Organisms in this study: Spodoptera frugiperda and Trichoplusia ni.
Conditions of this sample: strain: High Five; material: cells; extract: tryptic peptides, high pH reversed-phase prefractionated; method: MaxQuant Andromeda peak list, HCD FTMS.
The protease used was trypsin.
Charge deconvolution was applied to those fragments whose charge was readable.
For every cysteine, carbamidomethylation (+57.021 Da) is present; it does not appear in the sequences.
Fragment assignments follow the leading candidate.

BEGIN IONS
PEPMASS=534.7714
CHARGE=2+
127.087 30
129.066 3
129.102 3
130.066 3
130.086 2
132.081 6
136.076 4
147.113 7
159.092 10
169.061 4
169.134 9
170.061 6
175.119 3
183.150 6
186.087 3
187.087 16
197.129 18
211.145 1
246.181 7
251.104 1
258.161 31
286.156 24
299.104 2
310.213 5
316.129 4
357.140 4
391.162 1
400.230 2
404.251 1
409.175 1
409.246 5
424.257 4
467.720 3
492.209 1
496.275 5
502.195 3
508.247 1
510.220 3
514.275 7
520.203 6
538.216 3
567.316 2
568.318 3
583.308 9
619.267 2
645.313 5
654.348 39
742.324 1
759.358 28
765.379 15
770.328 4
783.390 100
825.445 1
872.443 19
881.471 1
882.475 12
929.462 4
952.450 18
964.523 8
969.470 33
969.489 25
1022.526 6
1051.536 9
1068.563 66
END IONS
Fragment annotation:
| m/z | ion |
|---|---|
| 147.11 | y1 |
| 246.18 | y2 |
| 409.25 | y3 |
| 496.28 | y4 |
| 583.31 | y5 |
| 654.35 | y6 |
| 783.39 | y7 |
| 969.47 | y8 |
| 286.16 | b2 |
| 129.10 | y1-H2O |
| 130.09 | y1-NH3 |
| 765.38 | y7-H2O |
| 952.45 | y8-NH3 |
| 258.16 | a2 |
| 251.10 | int. SY |
| 316.13 | int. WE |
| 409.18 | int. ASSY |
| 136.08 | imm. Y |
| 159.09 | imm. W |
Rank 1: VWEASSYVK 99%
PTMs: none; Molecular formula: C50H73N11O15; Monoisotopic mass: 1067.5288 Da; Mass error: -0.5 ppm; Share of listed intensity explained: 47%; Cleavages seen: 8 of 8; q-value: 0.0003